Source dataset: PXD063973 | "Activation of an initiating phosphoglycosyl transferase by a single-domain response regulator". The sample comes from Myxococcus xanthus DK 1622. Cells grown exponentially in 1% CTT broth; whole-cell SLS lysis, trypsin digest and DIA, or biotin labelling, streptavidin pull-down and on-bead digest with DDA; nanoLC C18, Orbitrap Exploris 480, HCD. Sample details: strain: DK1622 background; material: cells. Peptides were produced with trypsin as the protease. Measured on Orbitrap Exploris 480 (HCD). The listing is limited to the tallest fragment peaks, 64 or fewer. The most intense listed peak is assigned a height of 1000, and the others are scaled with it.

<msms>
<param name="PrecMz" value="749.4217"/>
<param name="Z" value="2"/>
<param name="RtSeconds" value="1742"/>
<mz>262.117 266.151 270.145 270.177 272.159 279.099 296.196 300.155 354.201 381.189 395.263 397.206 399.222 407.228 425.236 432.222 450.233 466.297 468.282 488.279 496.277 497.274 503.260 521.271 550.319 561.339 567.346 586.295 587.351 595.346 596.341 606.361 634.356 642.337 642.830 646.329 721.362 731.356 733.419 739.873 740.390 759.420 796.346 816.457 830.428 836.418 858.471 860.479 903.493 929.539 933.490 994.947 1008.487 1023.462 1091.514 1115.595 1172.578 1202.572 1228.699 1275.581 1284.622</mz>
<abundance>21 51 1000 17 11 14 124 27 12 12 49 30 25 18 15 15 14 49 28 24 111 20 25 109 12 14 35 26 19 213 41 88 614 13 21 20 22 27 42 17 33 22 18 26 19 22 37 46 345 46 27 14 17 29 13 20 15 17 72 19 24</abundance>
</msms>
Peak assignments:
* 270.145 = y3
* 903.493 = y10
* 595.346 = b6
* 296.196 = internal PVV
* 496.277 = b5
* 521.271 = internal PPAPSA
* 1228.699 = b13
* 266.151 = internal PPA
* 860.479 = b9
* 567.346 = a6
* 397.206 = b4
* 468.282 = a5
* 300.155 = b3
* 1115.595 = b12
* 425.236 = internal EPVV
* 561.339 = internal PVVPPA
* 450.233 = internal PPAPS
* 272.159 = a3
Top candidate: VAEPVVPPAPSAIPPG (more likely than not)
Measured neutral mass: 1496.829 Da